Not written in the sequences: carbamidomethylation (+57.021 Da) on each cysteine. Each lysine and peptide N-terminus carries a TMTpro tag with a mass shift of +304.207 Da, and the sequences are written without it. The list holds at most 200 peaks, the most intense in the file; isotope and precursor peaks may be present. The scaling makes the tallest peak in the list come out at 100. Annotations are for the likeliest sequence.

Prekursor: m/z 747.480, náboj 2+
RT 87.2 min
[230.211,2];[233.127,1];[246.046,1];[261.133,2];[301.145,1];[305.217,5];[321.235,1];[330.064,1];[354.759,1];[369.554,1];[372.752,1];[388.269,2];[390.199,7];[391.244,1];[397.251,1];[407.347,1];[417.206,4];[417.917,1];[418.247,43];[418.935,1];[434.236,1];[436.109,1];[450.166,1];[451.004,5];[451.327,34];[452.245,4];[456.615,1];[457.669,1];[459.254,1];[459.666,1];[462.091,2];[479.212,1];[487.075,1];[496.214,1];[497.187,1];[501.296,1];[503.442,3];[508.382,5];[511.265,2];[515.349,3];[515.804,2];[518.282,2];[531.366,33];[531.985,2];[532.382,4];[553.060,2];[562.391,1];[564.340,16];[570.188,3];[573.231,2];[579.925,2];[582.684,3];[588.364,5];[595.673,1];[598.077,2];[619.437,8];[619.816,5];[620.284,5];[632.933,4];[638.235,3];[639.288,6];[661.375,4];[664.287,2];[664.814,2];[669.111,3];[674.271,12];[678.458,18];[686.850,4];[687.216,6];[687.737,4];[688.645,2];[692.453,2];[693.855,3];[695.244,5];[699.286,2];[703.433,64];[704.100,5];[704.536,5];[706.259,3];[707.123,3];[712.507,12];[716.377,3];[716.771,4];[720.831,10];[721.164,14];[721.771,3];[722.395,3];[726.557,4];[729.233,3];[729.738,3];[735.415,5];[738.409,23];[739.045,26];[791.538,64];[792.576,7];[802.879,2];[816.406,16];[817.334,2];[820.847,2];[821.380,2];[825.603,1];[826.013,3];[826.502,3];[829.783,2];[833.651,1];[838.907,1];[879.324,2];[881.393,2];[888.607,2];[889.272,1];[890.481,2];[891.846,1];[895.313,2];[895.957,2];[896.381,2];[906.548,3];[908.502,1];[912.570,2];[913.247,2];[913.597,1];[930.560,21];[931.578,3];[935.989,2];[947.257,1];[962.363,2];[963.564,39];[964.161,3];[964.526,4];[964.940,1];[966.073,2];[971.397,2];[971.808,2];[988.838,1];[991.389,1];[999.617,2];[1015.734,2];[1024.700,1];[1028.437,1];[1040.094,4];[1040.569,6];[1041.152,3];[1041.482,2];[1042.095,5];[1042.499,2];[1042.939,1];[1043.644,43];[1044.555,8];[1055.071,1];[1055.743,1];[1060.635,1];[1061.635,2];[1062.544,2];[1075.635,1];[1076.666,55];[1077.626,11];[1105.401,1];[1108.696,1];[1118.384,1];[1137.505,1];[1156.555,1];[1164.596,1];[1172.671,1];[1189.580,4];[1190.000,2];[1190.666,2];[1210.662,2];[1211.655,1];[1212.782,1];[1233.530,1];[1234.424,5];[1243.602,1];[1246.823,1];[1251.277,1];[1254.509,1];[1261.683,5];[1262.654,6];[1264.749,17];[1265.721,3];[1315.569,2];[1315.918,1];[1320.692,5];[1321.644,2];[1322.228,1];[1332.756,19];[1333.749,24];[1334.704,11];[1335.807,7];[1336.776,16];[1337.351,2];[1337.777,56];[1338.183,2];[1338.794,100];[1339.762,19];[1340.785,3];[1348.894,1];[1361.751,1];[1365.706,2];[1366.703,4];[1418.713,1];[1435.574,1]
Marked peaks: y1 = 451.327, y3 = 678.458, y4 = 791.538, y5 = 906.548, y6 = 963.564, y7 = 1076.666, b2 = 531.366, b4 = 703.433, b6 = 930.560, b7 = 1043.644, b6-H2O = 912.570, intact tag = 305.217, b6 M+1 = 931.578
Best match: LLGDLNIK (0.99)
Modifications: only the fixed ones; Calculated mass: 1492.9474 Da; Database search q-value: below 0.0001; From protein: Zinc metalloproteinase / aureolysin (KY5_6977c, A0A291QKM1); Species: Streptomyces formicae; Precursor neutral mass: 1492.945 Da

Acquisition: The sample under study is from Streptomyces formicae. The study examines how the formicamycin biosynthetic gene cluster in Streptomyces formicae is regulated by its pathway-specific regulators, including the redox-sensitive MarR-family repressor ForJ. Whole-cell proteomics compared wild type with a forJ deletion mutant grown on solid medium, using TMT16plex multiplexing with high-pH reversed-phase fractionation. Sample conditions: material: whole-cell biomass; medium: SFM agar; time: 5 days growth. The digestion used trypsin. Note that the data were acquired on Orbitrap Eclipse with CID fragmentation.